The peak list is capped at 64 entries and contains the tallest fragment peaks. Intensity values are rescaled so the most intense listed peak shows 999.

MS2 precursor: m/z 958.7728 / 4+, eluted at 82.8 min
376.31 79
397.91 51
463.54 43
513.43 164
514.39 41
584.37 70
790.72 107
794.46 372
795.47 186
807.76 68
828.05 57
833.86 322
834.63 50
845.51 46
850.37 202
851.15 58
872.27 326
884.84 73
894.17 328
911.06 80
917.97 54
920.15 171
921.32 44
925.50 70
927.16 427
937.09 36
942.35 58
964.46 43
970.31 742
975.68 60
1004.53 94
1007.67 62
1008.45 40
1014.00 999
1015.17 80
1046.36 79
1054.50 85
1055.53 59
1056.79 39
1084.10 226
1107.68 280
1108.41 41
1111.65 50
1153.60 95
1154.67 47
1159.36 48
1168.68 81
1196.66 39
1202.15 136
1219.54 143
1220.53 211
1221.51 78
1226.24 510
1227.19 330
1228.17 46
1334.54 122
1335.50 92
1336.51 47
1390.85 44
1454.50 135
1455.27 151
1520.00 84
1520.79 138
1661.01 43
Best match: [TMT6plex]-TGLYNYYDDEK[TMT6plex]EK[TMT6plex]LQMVEMPLAHK[TMT6plex] (confidence 0.99)
Modifications: a TMT 6/10/11-plex tag on the N-terminus, a TMT 6/10/11-plex tag on K11, a TMT 6/10/11-plex tag on K13 and a TMT 6/10/11-plex tag on K24 | Monoisotopic mass: 3831.0398 Da | Mass error: +5.8 ppm | Intensity explained: 41% | Bonds covered: 13 of 23 | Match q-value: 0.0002 | Neutral mass: 3831.062 Da
Peak identities:
- 376.31: y1
- 397.91: y5++
- 513.43: y2
- 514.39: y2 iso1
- 584.37: y3
- 790.72: y14+++
- 794.46: y5
- 795.47: y5 iso1
- 833.86: y15+++
- 850.37: b15+++
- 872.27: y16+++
- 894.17: b16+++
- 911.06: b11++
- 925.50: y6
- 927.16: b17+++
- 975.68: b12++
- 1054.50: y7
- 1055.53: y7 iso1
- 1153.60: y8
- 1154.67: y8 iso1
- 1219.54: b8
- 1334.54: b9
- 1335.50: b9 iso1
- 1454.50: b18++
- 1520.00: b19++

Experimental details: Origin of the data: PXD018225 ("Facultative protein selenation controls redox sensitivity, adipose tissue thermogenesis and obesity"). Species sampled: Mus musculus. Protein cleavage by trypsin. Mass spectrometer: LTQ Orbitrap Velos. Fragmentation method: CID. The fragment scans are low resolution (about ±0.5 m/z).